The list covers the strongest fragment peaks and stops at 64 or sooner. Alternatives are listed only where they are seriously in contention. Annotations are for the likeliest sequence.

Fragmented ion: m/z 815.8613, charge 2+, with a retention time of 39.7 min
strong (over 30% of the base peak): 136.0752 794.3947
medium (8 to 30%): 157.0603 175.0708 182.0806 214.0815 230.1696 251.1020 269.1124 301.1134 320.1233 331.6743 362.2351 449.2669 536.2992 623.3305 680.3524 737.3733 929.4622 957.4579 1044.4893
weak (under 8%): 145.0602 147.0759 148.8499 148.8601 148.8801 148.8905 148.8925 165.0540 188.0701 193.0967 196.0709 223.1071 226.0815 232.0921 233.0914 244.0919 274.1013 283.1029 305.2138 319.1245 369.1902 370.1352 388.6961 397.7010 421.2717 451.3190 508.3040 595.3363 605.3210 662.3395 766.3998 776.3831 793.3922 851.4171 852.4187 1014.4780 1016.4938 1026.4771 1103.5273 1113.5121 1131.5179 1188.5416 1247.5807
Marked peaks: y1 +Y at 182.0806, y2 +S at 269.1124, b1 +(tmtpro)-G at 362.2351, b2 +S at 449.2669, b3 +S at 536.2992, b4 +S at 623.3305, b5 +G at 680.3524, b6 +G at 737.3733, b7 +G at 794.3947, b8 +Y at 957.4579, b9 +S at 1044.4893, b10 +S at 1131.5179, b11 +G at 1188.5416, y2-H2O at 251.1020, b4-H2O at 605.3210, b5-H2O at 662.3395, b7-H2O at 776.3831, b9-H2O at 1026.4771, b10-H2O at 1113.5121, a2 at 421.2717, a3 at 508.3040, a4 at 595.3363, a7 at 766.3998, a8 at 929.4622, a9 at 1016.4938, a10 at 1103.5273, int SG at 145.0602, int SS-CO at 147.0759, int SS-H2O at 157.0603, int SS at 175.0708, int SSG-H2O at 214.0815, int SSG at 232.0921, int SSSG at 319.1245, imm. Y at 136.0752, intact tag at 305.2138
Best candidate: (tmtpro)-GSSSGGGYSSGSSSY (99%)
Modifications: a TMTpro tag on the N-terminus
Calculated mass: 1629.7079 Da
Mass error: +0.1 ppm
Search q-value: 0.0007
Protein match: Keratin, type II cytoskeletal 2 epidermal (KRT2, P35908)
Residues: 525-539
Peptide ends: one end was not made by the enzyme

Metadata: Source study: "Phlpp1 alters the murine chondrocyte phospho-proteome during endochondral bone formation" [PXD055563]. The sample comes from Mus musculus. Sample conditions: material: chondrocytes; extract: total protein (unenriched); fraction: 03. For digestion, trypsin was used. MS used: Orbitrap Fusion Lumos.